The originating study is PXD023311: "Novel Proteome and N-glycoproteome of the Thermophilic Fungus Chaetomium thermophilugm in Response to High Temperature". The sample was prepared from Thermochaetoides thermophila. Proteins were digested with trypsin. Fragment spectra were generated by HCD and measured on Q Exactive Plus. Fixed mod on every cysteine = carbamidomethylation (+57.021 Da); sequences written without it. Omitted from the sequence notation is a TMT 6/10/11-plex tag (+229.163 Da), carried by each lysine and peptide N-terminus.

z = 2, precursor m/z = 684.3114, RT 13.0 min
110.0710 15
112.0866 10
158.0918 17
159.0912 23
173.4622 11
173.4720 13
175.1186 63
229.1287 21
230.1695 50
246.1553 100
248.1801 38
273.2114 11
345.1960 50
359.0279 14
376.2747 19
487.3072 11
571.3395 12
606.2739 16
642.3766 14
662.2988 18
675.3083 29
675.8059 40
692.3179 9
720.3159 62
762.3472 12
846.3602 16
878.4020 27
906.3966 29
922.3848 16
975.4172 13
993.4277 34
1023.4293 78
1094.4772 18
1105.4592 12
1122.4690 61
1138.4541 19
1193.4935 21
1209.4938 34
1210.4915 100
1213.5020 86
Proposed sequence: DTCNWSEAR
Confidence: confident, 99%
Modifications: only the fixed ones | Formula: C53[13C]4H87N16[15N]O20S | Calculated mass: 1366.6139 Da | Error: -4.1 ppm | Matched intensity: 63% | Bond coverage: 8 of 8 | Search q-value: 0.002 | Protein: Elongation factor 1-alpha (CTHT_0012210, G0S136) | Position in protein: 157-165 | Taxon: Chaetomium thermophilum | Measured neutral mass: 1366.608 Da
Identified fragments: 112.0866 -> Imm-R-NH3; 158.0918 -> y1-NH3; 159.0912 -> Imm-W; 175.1186 -> y1; 229.1287 -> y2-NH3; 230.1695 -> tag ion; 246.1553 -> y2; 345.1960 -> b1; 606.2739 -> b3; 675.3083 -> prec-H2O^2+; 675.8059 -> prec-NH3^2+; 692.3179 -> a4; 720.3159 -> b4; 762.3472 -> y6; 878.4020 -> a5; 906.3966 -> b5; 922.3848 -> y7; 975.4172 -> b6-H2O; 993.4277 -> b6; 1023.4293 -> y8; 1094.4772 -> a7; 1122.4690 -> b7